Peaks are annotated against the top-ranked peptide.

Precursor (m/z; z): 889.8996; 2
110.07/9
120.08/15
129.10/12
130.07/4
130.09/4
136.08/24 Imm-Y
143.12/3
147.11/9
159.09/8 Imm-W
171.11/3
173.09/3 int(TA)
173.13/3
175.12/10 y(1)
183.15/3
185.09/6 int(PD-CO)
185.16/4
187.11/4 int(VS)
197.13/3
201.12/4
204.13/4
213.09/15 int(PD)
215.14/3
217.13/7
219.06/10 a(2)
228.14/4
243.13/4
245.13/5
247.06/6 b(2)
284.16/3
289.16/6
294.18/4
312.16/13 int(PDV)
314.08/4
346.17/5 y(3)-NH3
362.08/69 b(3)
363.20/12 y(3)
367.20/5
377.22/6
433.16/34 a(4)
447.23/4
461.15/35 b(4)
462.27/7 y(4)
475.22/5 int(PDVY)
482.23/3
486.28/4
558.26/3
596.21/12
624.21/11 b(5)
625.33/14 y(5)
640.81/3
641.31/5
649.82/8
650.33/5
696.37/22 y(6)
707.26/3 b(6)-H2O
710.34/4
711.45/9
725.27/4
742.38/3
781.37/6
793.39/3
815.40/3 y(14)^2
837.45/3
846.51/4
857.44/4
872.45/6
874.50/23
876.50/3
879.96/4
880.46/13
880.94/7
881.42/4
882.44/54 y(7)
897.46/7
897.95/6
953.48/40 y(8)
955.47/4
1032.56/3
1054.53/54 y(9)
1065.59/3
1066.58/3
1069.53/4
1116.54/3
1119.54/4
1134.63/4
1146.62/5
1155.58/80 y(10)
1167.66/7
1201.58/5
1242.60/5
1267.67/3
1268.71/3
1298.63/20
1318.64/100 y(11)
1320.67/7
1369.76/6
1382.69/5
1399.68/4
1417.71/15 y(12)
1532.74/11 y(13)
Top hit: C[Methylthio]PDVYTTAWAYVSTR (99%)
Calculated mass: 1777.7804 Da | Precursor mass error: +2.4 ppm | Backbone bonds with an ion: 13 of 14 | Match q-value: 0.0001 | Protein: Peroxisomal acyl-coenzyme A oxidase 2 (Acox2, P97562) | Organism: Rattus norvegicus | Observed mass: 1777.785 Da

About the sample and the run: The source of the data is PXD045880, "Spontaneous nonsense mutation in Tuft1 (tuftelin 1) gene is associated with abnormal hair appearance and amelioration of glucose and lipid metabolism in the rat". The sample under study is from Rattus norvegicus. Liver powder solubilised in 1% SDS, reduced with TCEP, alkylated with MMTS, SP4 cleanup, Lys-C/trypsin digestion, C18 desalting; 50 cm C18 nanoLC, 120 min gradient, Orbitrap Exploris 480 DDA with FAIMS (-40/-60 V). Enzyme used for proteolysis: trypsin. Peptides were fragmented with HCD and the spectra were recorded on Orbitrap Exploris 480.